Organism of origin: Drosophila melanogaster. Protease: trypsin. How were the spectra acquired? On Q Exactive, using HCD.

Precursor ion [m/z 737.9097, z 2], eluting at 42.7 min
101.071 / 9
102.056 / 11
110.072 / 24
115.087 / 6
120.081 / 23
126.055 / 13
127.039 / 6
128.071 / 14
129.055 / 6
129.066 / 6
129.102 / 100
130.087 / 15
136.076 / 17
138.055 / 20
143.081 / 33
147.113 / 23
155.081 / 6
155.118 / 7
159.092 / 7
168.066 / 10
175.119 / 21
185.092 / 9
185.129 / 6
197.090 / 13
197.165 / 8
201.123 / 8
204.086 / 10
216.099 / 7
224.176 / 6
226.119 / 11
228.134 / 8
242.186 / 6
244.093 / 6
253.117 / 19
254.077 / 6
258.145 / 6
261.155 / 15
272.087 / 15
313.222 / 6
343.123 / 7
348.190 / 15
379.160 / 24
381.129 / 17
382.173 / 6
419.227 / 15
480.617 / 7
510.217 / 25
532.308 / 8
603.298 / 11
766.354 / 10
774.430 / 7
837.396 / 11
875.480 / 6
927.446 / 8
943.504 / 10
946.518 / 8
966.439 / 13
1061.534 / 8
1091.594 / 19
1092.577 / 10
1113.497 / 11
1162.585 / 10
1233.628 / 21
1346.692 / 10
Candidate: KLATDATLELASNK (99%)
Modified residues: none
Chemical formula: C63H111N17O23
Precursor mass error: +0.7 ppm
Share of listed intensity explained: 36%
Bonds covered: 12 of 13
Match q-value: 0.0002
From protein: Ribosomal L1 domain-containing protein CG13096 (CG13096, Q9VLK2)
Species: Drosophila melanogaster
Peak identities: 102.056 -> imm E; 129.102 -> y1-H2O; 130.087 -> y1-NH3; 147.113 -> y1; 224.176 -> b2-H2O; 242.186 -> b2; 261.155 -> y2; 313.222 -> b3; 348.190 -> y3; 419.227 -> y4; 532.308 -> y5; 774.430 -> y7; 875.480 -> y8; 943.504 -> b9; 946.518 -> y9; 1061.534 -> y10; 1162.585 -> y11; 1233.628 -> y12; 1346.692 -> y13